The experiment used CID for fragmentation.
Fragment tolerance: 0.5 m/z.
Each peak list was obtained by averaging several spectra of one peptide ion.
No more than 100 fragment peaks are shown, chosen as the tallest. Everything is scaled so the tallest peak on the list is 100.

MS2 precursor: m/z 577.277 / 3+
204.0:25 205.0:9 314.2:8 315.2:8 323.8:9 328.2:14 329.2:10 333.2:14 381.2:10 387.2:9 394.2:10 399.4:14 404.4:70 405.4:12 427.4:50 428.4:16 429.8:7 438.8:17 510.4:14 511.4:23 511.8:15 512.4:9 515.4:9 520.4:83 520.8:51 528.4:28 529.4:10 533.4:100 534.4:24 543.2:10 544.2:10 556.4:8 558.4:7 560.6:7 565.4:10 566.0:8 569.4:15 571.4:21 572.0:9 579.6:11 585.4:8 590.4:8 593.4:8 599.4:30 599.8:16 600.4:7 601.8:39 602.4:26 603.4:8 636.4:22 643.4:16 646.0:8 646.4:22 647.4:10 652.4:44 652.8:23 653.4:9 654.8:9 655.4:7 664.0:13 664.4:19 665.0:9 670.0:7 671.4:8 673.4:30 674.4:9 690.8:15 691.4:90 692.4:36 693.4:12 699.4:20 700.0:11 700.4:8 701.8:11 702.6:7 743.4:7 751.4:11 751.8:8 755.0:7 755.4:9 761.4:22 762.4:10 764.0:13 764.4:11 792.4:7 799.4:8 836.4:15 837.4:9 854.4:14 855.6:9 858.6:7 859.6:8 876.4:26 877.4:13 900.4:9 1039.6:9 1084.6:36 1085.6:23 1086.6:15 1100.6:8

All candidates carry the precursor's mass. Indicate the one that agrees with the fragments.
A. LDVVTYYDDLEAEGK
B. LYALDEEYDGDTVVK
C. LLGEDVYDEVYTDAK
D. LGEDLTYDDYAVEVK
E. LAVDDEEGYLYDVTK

Answer: A
Count the b and y ions that match: 22 for A, 1 for B, 3 for C, 3 for D and 3 for E.

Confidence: 99%
Ion assignments:
| m/z | ion |
|---|---|
| 328.2 | b3 |
| 333.2 | y3 |
| 381.2 | y7(2+) |
| 404.4 | y4 |
| 405.4 | y4+i |
| 427.4 | b4 |
| 428.4 | b4+i |
| 429.8 | y8-H2O(2+) |
| 438.8 | y8(2+) |
| 510.4 | b5-H2O |
| 520.4 | y9(2+) |
| 528.4 | b5 |
| 529.4 | b5+i |
| 533.4 | y5 |
| 534.4 | y5+i |
| 599.4 | b10(2+) |
| 601.8 | y10(2+) |
| 646.4 | y6 |
| 647.4 | y6+i |
| 652.4 | y11(2+) |
| 664.0 | b11(2+) |
| 673.4 | b6-H2O |
| 674.4 | b6-H2O+i |
| 691.4 | b6 |
| 692.4 | b6+i |
| 699.4 | b12(2+) |
| 701.8 | y12(2+) |
| 751.4 | y13(2+) |
| 755.0 | b13-H2O(2+) |
| 761.4 | y7 |
| 762.4 | y7+i |
| 764.0 | b13(2+) |
| 792.4 | b14(2+) |
| 854.4 | b7 |
| 855.6 | b7+i |
| 876.4 | y8 |
| 877.4 | y8+i |
| 1039.6 | y9 |
| 1084.6 | b9 |
| 1085.6 | b9+i |